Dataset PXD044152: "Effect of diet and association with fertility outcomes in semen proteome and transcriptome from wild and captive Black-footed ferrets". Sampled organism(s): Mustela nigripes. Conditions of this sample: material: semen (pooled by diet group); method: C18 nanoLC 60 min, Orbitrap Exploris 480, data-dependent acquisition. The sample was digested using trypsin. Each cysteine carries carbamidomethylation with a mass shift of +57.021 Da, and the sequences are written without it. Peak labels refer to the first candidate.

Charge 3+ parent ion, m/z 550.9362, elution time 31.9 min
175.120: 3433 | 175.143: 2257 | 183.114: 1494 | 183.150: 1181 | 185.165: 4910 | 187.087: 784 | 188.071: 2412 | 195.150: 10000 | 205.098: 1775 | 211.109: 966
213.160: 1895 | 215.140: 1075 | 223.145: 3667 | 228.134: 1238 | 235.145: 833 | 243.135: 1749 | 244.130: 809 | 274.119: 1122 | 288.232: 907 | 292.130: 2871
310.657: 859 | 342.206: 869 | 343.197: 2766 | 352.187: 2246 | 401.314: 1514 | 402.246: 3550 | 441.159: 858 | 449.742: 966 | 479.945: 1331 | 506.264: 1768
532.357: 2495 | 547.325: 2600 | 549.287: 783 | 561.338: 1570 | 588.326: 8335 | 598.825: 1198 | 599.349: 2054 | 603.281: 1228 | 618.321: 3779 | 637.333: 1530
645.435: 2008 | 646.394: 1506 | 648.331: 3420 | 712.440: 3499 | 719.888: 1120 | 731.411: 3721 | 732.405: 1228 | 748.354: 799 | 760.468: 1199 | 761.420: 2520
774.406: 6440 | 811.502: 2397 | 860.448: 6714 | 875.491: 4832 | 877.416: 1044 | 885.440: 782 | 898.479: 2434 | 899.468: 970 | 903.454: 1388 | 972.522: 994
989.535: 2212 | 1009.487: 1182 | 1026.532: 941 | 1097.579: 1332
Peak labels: 175.120 is y1 +R, 402.246 is y3 +NL, 588.326 is y4 +W, 774.406 is y5 +W, 903.454 is y6 +E, 244.130 is b2 +KD, 343.197 is b3 +V, 506.264 is b4 +Y, 310.657 is b5++ +N, 748.354 is b6 +Q, 877.416 is b7 +E, 885.440 is y6-H2O, 603.281 is b5-NH3
Likeliest peptide: KDVYNQEWWNLR
Confidence: 90%
Other candidates: nothing close
Molecular formula: C76H107N21O21
Monoisotopic mass: 1649.7950 Da
Backbone bonds with an ion: 9 of 11
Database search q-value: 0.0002
Order not fixed by the main ion series: K1-D2, N10-L11
Apparently also in the isolation window: LVLEVAQHLGESTVR, charge 3, m/z 550.98; its peaks: 213.160 is b2, 648.331 is y6, 761.420 is y7, 898.479 is y8, 1026.532 is y9, 1097.579 is y10